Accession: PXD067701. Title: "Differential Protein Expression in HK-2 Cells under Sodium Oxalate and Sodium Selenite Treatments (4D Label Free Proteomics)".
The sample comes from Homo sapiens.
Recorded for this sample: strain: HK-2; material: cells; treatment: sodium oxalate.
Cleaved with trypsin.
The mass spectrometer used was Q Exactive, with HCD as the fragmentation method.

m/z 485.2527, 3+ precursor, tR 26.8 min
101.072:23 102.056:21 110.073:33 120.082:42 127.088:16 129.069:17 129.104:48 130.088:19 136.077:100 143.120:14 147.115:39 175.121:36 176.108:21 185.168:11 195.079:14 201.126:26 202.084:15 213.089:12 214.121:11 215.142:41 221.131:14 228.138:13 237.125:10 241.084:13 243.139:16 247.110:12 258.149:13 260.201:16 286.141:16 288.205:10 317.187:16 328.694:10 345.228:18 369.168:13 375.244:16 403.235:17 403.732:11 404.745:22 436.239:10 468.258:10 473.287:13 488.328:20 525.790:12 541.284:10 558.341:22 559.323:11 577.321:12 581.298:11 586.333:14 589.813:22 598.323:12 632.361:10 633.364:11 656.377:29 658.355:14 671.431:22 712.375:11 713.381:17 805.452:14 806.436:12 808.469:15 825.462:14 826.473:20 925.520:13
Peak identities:
175.121	y1 +R
288.205	y2 +L
345.228	y3 +G
558.341	y5 +NV
671.431	y6 +L
808.469	y7 +H
404.745	y7^2
598.323	y10^2 +QQM
525.790	y9-17^2
589.813	y10-17^2
241.084	b2-18
102.056	a1
101.072	immonium Q
110.073	immonium H
Ranking:
1. EEQQMHLNVGLR (prob. 99%)
Modifications: none
Monoisotopic mass: 1452.7143 Da
Precursor mass error: +15.1 ppm
Bonds covered: 7 of 11
From protein: Cytoplasmic dynein 1 heavy chain 1 (DYNC1H1, Q14204)
Precursor neutral mass: 1452.736 Da
Cleavage: one end was not made by the enzyme